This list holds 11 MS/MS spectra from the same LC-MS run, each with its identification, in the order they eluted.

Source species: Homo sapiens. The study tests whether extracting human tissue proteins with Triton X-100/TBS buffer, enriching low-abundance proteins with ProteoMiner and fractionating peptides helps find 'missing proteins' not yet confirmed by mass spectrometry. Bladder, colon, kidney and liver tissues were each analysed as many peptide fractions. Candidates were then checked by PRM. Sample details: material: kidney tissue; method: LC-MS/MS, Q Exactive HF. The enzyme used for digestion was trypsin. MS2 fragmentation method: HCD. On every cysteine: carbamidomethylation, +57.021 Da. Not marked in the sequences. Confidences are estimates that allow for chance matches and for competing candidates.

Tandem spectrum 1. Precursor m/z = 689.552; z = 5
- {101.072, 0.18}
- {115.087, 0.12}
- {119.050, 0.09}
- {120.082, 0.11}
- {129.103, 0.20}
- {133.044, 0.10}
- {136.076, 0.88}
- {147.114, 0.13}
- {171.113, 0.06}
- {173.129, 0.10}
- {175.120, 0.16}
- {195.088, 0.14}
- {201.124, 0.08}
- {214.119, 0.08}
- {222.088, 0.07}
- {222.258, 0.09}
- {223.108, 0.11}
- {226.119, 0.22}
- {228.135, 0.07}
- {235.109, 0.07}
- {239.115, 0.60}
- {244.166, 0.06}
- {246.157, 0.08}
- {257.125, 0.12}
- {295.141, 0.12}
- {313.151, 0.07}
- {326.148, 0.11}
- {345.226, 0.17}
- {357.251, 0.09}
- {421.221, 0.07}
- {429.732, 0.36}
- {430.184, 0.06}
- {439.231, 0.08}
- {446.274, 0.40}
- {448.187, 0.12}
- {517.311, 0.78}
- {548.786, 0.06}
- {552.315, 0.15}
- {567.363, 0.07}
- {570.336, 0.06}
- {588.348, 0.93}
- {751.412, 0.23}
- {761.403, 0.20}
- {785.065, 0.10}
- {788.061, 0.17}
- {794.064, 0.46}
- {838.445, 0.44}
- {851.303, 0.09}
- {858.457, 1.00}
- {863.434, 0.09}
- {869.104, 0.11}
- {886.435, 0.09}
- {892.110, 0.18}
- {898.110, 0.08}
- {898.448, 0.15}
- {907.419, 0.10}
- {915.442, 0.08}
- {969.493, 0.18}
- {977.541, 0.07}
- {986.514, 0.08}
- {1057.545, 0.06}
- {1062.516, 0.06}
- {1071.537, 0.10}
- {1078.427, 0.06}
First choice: THSLLGSGTTEENKENDLRPSLPQSYAATVAR picked at isotope +1
How sure: 0.90
Elemental formula: C145H236N44O53; Species: Homo sapiens; Residues whose order the peaks leave open: T1-H2, G6-D17, L18-L22, P23-Q24
Peak identities: y1 = 175.12; y2 = 246.16; y3 = 345.23; y4 = 446.27; y5 = 517.31; y6 = 588.35; y7 = 751.41; y8 = 838.45; b2 = 239.12; b3 = 326.15; b4 = 439.23; b5 = 552.32; b17++ = 907.42; b22+++ = 794.06; b24+++ = 869.10; b25+++ = 898.11; y6-H2O = 570.34; b4-H2O = 421.22; internal-LG = 171.11; internal-SL-CO = 173.13; internal-SL = 201.12; internal-PQ = 226.12; internal-YA = 235.11; internal-PQS-H2O = 295.14; internal-PQS = 313.15; immonium Q = 101.07; immonium Y = 136.08; b25+++ M+1 = 898.45

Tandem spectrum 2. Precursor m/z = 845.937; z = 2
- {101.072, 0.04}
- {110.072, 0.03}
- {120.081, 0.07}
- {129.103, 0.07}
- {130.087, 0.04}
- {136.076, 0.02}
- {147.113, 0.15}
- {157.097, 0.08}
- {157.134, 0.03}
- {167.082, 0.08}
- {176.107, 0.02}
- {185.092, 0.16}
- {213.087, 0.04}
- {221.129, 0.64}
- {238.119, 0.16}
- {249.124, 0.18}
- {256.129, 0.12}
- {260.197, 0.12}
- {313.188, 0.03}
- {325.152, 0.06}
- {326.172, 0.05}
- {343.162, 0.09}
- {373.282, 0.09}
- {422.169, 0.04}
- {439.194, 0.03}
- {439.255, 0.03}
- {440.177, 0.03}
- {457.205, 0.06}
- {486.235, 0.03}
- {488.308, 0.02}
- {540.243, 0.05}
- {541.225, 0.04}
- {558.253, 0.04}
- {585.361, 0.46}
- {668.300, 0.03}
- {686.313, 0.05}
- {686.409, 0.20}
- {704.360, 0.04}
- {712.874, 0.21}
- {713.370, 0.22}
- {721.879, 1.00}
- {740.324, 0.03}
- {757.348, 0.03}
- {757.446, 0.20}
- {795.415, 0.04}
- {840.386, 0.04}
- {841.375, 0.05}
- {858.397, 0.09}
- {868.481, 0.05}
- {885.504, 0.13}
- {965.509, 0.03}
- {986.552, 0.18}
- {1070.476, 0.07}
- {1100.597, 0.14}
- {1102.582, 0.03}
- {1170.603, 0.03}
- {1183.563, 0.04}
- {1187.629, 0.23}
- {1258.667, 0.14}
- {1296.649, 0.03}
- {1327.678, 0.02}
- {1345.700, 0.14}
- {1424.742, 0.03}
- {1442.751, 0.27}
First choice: TFPSASNTQATPDLLK
How sure: 0.99
Elemental formula: C74H119N19O26; Species: Homo sapiens; Residues whose order the peaks leave open: none
Peak identities: y1 = 147.11; y2 = 260.20; y3 = 373.28; y4 = 488.31; y5 = 585.36; y6 = 686.41; y7 = 757.45; y8 = 885.50; y9 = 986.55; y10 = 1100.60; y11 = 1187.63; y12 = 1258.67; y13 = 1345.70; y14 = 1442.75; y14++ = 721.88; y15++ = 795.42; b2 = 249.12; y1-H2O = 129.10; y1-NH3 = 130.09; y8-NH3 = 868.48; y11-NH3 = 1170.60; y13-H2O = 1327.68; y14-H2O = 1424.74; y14-H2O++ = 712.87; y14-NH3++ = 713.37; b5-H2O = 486.24; a2 = 221.13; internal-PS-CO = 157.10; internal-PS-H2O = 167.08; internal-PS = 185.09; internal-PD = 213.09; internal-PSA-H2O = 238.12; internal-PSA = 256.13; internal-PDL = 326.17; internal-PSAS = 343.16; internal-PDLL = 439.26; internal-PSASN = 457.21; internal-PSASNT = 558.25; immonium Q = 101.07; immonium F = 120.08

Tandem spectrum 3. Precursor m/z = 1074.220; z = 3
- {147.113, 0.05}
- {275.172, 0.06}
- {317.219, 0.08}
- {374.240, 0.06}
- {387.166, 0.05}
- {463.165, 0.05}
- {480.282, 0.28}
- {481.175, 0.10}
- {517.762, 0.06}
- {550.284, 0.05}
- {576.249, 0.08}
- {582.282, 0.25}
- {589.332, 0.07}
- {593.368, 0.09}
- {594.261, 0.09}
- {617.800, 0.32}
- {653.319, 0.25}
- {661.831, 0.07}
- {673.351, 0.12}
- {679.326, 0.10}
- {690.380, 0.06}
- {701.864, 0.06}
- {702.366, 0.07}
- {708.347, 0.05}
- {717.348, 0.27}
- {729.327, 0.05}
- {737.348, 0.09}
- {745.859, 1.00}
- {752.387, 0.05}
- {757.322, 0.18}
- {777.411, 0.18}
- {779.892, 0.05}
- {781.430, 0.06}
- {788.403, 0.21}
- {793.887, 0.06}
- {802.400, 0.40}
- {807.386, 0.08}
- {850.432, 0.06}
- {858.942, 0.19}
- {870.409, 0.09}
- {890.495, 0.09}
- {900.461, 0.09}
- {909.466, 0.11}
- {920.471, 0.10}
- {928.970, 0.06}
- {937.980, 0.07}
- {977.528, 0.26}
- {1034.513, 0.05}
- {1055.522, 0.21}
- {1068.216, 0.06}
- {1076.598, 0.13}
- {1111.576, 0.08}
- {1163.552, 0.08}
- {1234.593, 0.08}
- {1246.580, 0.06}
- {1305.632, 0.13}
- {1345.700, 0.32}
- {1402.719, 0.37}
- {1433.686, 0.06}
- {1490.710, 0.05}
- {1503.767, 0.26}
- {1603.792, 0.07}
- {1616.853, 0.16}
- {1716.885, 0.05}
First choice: RQQHEQLNEAAQGILTGPGDVSLSTSQVQK picked at isotope +1
How sure: 0.90
Elemental formula: C134H223N43O49; Species: Homo sapiens; Residues whose order the peaks leave open: R1-H4, P18-D20, S26-Q27
Peak identities: y1 = 147.11; y2 = 275.17; y3 = 374.24; y5 = 589.33; y6 = 690.38; y7 = 777.41; y8 = 890.50; y9 = 977.53; y10 = 1076.60; y13 = 1345.70; y13++ = 673.35; y14 = 1402.72; y14++ = 701.86; y15 = 1503.77; y15++ = 752.39; y16 = 1616.85; b4 = 550.28; b5 = 679.33; b6 = 807.39; b7 = 920.47; b8 = 1034.51; b8++ = 517.76; b9 = 1163.55; b9++ = 582.28; b10 = 1234.59; b10++ = 617.80; b11 = 1305.63; b11++ = 653.32; b12 = 1433.69; b12++ = 717.35; b13 = 1490.71; b13++ = 745.86; b14 = 1603.79; b14++ = 802.40; b15 = 1716.89; b15++ = 858.94; b16++ = 909.47; b17++ = 937.98; b12-H2O++ = 708.35; b13-NH3++ = 737.35; b14-NH3++ = 793.89; b15-NH3++ = 850.43; b16-H2O++ = 900.46; b17-H2O++ = 928.97; precursor-NH3+++ = 1068.22; y14++ M+1 = 702.37

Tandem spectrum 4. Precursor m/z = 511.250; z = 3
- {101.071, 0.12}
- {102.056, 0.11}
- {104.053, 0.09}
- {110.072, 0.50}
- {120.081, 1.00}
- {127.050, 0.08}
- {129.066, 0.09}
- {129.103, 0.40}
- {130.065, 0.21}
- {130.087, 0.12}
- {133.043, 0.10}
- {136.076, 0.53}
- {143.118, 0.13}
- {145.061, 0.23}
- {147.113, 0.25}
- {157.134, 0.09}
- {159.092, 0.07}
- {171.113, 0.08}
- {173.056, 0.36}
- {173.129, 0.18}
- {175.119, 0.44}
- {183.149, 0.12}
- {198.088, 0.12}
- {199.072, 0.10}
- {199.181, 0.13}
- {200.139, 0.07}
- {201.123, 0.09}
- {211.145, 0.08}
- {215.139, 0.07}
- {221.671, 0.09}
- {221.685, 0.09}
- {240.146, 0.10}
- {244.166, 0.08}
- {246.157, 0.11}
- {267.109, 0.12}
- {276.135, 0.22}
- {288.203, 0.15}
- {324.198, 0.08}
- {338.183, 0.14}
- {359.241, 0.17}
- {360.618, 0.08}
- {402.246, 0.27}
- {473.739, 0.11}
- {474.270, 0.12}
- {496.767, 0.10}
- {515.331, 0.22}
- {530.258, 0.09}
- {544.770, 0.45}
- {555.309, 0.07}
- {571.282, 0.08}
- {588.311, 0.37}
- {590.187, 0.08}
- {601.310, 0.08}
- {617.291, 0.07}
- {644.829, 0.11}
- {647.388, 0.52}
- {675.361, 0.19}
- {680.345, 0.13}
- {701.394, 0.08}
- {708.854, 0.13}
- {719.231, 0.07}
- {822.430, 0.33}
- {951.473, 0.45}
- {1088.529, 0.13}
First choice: N[Deamidated]GASIHEFCINLR
How sure: 0.99
Elemental formula: C65H102N20O21S; Species: Homo sapiens; Residues whose order the peaks leave open: none
Peak identities: y1 = 175.12; y2 = 288.20; y3 = 402.25; y4 = 515.33; y5 = 675.36; y5++ = 338.18; y6 = 822.43; y7 = 951.47; y8 = 1088.53; y8++ = 544.77; y9++ = 601.31; y10++ = 644.83; y11++ = 680.35; y12++ = 708.85; b2 = 173.06; a2 = 145.06; internal-GA-CO = 101.07; internal-GA = 129.07; internal-SI-CO = 173.13; internal-SI = 201.12; internal-HE = 267.11; immonium E = 102.06; immonium H = 110.07; immonium F = 120.08; immonium C(cam) = 133.04

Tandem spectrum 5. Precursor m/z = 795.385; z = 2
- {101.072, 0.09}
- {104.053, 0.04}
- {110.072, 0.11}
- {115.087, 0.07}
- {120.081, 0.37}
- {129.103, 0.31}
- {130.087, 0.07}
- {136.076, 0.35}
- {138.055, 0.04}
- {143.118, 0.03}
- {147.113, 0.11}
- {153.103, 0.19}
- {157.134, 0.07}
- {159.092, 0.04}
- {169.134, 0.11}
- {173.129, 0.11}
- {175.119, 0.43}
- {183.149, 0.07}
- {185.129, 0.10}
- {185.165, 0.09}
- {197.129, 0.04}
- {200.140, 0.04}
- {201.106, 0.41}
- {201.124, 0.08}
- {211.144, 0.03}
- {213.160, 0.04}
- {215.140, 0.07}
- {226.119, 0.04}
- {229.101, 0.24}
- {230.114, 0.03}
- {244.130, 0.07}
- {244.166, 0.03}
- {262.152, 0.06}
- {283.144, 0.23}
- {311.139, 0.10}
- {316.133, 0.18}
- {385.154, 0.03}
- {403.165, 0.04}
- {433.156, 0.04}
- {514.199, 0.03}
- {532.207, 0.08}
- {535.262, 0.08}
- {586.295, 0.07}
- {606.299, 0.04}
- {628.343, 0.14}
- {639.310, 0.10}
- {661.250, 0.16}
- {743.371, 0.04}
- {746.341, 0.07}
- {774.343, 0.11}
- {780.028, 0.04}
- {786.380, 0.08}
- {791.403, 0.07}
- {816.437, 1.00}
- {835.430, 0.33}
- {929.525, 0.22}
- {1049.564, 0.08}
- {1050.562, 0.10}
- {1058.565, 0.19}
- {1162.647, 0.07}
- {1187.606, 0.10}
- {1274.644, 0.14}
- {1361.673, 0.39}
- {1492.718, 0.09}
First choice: PMSSEELPLASSWR
How sure: 0.99
Elemental formula: C69H108N18O23S; Species: Homo sapiens; Residues whose order the peaks leave open: P8-L9, S11-W13
Peak identities: y1 = 175.12; y4 = 535.26; y5 = 606.30; y7 = 816.44; y8 = 929.53; y9 = 1058.57; y10 = 1187.61; y11 = 1274.64; y12 = 1361.67; y13 = 1492.72; b2 = 229.10; b3 = 316.13; b4 = 403.17; b5 = 532.21; b6 = 661.25; b4-H2O = 385.15; b5-H2O = 514.20; a2 = 201.11; precursor-H2O++ = 786.38; internal-LA-CO = 157.13; internal-LP-CO = 183.15; internal-LA = 185.13; internal-LP = 211.14; internal-SSEE = 433.16; immonium M = 104.05; immonium W = 159.09

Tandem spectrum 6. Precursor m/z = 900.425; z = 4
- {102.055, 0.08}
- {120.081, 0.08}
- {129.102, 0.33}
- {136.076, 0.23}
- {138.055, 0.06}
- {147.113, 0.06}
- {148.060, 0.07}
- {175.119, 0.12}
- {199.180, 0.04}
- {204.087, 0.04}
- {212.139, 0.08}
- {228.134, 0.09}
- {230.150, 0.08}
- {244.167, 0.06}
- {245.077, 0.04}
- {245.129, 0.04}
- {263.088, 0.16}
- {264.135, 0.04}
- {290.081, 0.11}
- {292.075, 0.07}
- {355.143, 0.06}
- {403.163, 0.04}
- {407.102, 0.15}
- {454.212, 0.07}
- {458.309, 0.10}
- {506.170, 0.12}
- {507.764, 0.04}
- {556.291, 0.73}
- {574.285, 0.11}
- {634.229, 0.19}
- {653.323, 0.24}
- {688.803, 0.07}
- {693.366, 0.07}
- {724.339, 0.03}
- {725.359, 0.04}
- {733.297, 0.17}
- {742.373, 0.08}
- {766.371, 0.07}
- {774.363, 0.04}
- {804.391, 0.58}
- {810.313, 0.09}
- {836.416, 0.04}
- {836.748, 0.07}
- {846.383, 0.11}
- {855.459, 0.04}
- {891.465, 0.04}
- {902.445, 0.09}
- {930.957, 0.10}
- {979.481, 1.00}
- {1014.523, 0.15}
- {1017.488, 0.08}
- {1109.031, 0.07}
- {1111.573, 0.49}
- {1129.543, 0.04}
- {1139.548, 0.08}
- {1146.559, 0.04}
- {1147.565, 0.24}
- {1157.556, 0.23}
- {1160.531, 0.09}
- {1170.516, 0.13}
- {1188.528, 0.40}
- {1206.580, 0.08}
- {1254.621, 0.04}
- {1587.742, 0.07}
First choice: EEGLREWGSGSPPCVPGPQEGLRPMSDSVGGAFR
How sure: 0.90
Elemental formula: C153H236N46O51S2; Species: Homo sapiens; Residues whose order the peaks leave open: E1-S11, C14-V15, P18-E20, G21-L22, R23-D27, S28-F33
Peak identities: y1 = 175.12; y7 = 693.37; y14++ = 725.36; y17++ = 902.45; y18++ = 930.96; y19++ = 979.48; y19+++ = 653.32; y21++ = 1109.03; y22++ = 1157.56; y23+++ = 804.39; b11 = 1188.53; b22++ = 1160.53; b11-H2O = 1170.52; a1 = 102.06; internal-PPC = 355.14; internal-PPCV = 454.21; immonium F = 120.08

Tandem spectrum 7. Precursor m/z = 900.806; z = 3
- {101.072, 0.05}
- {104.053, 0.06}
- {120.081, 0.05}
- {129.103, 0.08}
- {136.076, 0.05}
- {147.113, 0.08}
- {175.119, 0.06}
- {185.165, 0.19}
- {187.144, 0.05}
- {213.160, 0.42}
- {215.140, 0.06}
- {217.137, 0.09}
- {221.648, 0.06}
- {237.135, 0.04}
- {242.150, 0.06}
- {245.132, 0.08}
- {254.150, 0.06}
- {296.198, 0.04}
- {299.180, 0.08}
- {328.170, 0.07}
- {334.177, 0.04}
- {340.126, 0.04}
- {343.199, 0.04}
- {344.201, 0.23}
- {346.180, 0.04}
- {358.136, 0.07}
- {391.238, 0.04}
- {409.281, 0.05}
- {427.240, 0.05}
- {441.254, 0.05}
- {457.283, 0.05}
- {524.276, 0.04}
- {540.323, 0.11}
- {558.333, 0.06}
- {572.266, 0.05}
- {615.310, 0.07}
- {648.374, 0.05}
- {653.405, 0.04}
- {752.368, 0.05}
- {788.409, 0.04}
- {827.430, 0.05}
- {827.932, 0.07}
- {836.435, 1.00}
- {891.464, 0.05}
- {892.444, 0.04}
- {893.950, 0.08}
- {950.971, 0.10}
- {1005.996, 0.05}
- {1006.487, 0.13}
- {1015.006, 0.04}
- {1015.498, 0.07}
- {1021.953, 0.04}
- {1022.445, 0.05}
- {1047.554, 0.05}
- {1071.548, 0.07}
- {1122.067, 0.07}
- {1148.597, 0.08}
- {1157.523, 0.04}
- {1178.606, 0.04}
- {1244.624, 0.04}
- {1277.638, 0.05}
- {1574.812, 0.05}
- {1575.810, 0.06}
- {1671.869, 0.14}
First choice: VLMLTLQNDPPSLETGVQDKEMLK picked at isotope +1
How sure: 0.90
Elemental formula: C117H199N29O39S2; Species: Homo sapiens; Residues whose order the peaks leave open: V1-L2, P11-L13, G16-V17, Q18-D19, K20-E21, M22-L23
Peak identities: y1 = 147.11; y3 = 391.24; y5 = 648.37; y7 = 891.46; y9 = 1047.55; y9++ = 524.28; y10 = 1148.60; y11 = 1277.64; y14 = 1574.81; y15 = 1671.87; y15++ = 836.44; y16++ = 893.95; y17++ = 950.97; y18++ = 1015.01; y19++ = 1071.55; y20++ = 1122.07; y21++ = 1178.61; b2 = 213.16; b3 = 344.20; b4 = 457.28; b5 = 558.33; y1-H2O = 129.10; y15-H2O++ = 827.43; y15-NH3++ = 827.93; y18-H2O++ = 1006.00; y18-NH3++ = 1006.49; b5-H2O = 540.32; b6-H2O = 653.41; a2 = 185.17; internal-LT-CO = 187.14; internal-LT = 215.14; internal-LM-CO = 217.14; internal-LQ = 242.15; internal-LM = 245.13; internal-MLT-H2O = 328.17; internal-TLQ = 343.20; internal-MLT = 346.18; internal-QND = 358.14; immonium Q = 101.07; immonium M = 104.05; y14 M+1 = 1575.81

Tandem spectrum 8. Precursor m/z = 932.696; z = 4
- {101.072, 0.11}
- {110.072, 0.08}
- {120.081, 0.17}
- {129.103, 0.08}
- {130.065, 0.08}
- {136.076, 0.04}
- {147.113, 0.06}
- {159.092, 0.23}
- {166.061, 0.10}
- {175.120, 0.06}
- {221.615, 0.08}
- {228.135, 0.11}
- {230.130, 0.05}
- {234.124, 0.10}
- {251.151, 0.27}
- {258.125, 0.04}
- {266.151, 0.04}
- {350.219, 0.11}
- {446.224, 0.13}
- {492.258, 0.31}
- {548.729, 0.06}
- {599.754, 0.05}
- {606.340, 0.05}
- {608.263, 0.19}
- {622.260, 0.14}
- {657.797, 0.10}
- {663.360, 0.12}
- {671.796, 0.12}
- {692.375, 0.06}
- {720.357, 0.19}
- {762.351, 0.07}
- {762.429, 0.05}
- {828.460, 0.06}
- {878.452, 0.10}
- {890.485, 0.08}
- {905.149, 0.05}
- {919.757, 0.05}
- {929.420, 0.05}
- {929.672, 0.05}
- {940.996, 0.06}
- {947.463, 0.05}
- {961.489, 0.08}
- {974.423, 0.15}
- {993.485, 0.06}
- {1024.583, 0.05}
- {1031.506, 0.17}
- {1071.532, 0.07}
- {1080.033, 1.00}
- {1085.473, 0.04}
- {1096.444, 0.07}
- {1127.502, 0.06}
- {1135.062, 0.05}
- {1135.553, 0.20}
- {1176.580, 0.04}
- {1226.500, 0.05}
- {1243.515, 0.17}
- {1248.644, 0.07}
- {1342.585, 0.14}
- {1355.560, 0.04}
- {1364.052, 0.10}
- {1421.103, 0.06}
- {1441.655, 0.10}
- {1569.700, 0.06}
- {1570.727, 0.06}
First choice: WAEDQHSQGGFVVQPPALWQTEKDDWTVPYGR
How sure: 0.90
Elemental formula: C170H239N45O51; Species: Homo sapiens; Residues whose order the peaks leave open: W1-A2, E3-G10, P16-A17, L18-D24, T27-V28, P29-G31
Peak identities: y1 = 175.12; y4 = 492.26; y6 = 692.38; y7 = 878.45; y8 = 993.49; y15++ = 947.46; y17++ = 1031.51; y18++ = 1080.03; y18+++ = 720.36; b2 = 258.13; b10 = 1096.44; b10++ = 548.73; b11 = 1243.52; b11++ = 622.26; b12 = 1342.59; b12++ = 671.80; b13 = 1441.66; b14 = 1569.70; y18-NH3++ = 1071.53; y19-H2O++ = 1135.06; y19-NH3++ = 1135.55; b11-NH3 = 1226.50; a2 = 230.13; internal-VQ = 228.14; internal-PPA = 266.15; immonium Q = 101.07; immonium H = 110.07; immonium F = 120.08; immonium Y = 136.08; immonium W = 159.09

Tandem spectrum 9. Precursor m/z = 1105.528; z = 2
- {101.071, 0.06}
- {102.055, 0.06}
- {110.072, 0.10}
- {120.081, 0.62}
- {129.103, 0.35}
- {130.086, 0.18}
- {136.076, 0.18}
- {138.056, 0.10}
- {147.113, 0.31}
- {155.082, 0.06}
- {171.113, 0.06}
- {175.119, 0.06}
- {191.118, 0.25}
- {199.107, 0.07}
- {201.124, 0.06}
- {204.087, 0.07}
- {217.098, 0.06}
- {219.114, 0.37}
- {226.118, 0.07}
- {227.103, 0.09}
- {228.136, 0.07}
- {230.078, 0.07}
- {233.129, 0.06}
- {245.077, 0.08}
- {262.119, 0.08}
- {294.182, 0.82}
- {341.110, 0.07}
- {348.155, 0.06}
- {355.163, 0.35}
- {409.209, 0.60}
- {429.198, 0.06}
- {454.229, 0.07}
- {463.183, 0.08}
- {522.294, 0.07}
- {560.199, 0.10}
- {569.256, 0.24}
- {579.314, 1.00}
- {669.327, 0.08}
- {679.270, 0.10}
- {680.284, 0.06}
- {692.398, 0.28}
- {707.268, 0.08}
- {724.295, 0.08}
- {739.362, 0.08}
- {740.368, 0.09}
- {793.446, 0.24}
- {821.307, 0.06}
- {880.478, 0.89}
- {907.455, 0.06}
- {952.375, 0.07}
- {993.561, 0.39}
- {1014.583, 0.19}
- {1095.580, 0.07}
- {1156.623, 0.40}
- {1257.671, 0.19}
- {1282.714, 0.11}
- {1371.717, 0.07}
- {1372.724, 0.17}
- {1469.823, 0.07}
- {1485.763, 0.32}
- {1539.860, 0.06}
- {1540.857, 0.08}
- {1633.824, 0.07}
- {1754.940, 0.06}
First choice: FAEDNFNNTYISTIGIDFK picked at isotope +1
How sure: 0.90
Elemental formula: C101H145N23O33; Species: Homo sapiens; Residues whose order the peaks leave open: F1-A2, N5-F6
Peak identities: y1 = 147.11; y2 = 294.18; y3 = 409.21; y4 = 522.29; y5 = 579.31; y6 = 692.40; y7 = 793.45; y8 = 880.48; y9 = 993.56; y10 = 1156.62; y11 = 1257.67; y12 = 1371.72; y13 = 1485.76; b2 = 219.11; b3 = 348.16; b4 = 463.18; b6 = 724.30; b8 = 952.38; y1-H2O = 129.10; y1-NH3 = 130.09; b5-NH3 = 560.20; b6-NH3 = 707.27; b7-NH3 = 821.31; a2 = 191.12; internal-IG = 171.11; internal-IS = 201.12; internal-DN = 230.08; internal-ED = 245.08; internal-NF = 262.12; immonium E = 102.06; immonium F = 120.08; immonium Y = 136.08; y12 M+1 = 1372.72

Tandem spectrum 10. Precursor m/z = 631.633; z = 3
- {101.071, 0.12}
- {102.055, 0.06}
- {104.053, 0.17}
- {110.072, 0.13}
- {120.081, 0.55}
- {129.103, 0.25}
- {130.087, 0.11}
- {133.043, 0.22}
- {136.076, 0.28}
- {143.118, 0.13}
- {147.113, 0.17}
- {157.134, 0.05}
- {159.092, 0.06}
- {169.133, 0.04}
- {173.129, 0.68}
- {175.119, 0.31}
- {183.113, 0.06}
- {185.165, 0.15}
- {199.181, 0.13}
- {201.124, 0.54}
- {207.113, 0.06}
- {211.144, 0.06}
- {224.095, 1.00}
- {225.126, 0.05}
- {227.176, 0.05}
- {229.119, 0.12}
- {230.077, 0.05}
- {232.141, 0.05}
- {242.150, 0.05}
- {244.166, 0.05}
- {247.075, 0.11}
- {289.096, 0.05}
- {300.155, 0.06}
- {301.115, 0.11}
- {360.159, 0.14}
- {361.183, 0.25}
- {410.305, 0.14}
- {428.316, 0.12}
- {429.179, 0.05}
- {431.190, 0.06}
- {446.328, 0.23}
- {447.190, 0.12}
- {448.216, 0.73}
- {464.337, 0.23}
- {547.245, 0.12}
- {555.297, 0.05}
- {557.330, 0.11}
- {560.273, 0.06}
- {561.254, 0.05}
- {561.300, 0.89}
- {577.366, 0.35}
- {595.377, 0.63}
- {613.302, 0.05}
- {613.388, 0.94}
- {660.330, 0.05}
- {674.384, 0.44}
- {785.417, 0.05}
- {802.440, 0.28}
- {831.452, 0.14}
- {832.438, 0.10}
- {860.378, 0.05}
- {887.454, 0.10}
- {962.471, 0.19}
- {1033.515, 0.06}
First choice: SLMDLANDACQLLSGER
How sure: 0.99
Elemental formula: C76H129N23O29S2; Species: Homo sapiens; Residues whose order the peaks leave open: S1-L2, M3-D4, A6-D8, G15-E16
Peak identities: y1 = 175.12; y3 = 361.18; y4 = 448.22; y5 = 561.30; y6 = 674.38; y7 = 802.44; y8 = 962.47; y9 = 1033.52; b2 = 201.12; b4 = 447.19; b5 = 560.27; b8 = 860.38; y4-NH3 = 431.19; y7-NH3 = 785.42; b2-H2O = 183.11; b4-H2O = 429.18; b6-H2O = 613.30; a2 = 173.13; internal-DLA = 300.16; internal-AND = 301.12; internal-LMD = 360.16; immonium Q = 101.07; immonium E = 102.06; immonium M = 104.05; immonium C(cam) = 133.04

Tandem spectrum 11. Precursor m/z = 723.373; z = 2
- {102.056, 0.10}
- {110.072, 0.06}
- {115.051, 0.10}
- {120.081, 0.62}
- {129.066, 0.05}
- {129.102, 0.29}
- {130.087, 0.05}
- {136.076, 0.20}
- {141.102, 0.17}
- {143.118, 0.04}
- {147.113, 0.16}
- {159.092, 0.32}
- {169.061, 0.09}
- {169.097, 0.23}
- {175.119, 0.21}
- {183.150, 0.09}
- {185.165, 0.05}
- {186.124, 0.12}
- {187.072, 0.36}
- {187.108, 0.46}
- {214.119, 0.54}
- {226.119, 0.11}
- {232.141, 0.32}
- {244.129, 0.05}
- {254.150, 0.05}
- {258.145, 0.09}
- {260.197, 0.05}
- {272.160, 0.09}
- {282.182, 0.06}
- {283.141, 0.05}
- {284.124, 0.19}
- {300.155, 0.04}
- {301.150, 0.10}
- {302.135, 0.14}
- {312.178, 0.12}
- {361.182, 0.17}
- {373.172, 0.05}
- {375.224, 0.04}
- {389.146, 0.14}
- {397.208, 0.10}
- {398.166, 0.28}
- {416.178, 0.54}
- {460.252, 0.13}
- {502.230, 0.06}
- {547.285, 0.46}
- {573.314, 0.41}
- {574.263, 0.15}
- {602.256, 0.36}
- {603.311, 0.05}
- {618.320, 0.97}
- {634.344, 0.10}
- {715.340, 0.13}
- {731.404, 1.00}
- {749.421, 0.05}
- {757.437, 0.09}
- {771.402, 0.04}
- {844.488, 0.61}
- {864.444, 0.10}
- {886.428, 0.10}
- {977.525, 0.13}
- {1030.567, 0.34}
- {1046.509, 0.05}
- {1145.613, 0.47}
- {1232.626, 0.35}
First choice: [Carbamyl]-AVSDWLIASVEGR
How sure: 0.99
Elemental formula: C63H100N18O21; Species: Homo sapiens; Residues whose order the peaks leave open: none
Peak identities: y1 = 175.12; y2 = 232.14; y3 = 361.18; y4 = 460.25; y5 = 547.29; y6 = 618.32; y7 = 731.40; y8 = 844.49; y9 = 1030.57; y11 = 1232.63; b1 = 115.05; b2 = 214.12; b3 = 301.15; b4 = 416.18; b5 = 602.26; b6 = 715.34; b3-H2O = 283.14; b4-H2O = 398.17; a2 = 186.12; a5 = 574.26; internal-EG-H2O = 169.06; internal-VS-H2O = 169.10; internal-EG = 187.07; internal-VS = 187.11; internal-IAS-H2O = 254.15; internal-ASV = 258.15; internal-IAS = 272.16; internal-VSD-H2O = 284.12; internal-VSD = 302.14; internal-SVEG = 373.17; internal-SDW = 389.15; internal-SDWL = 502.23; immonium E = 102.06; immonium W = 159.09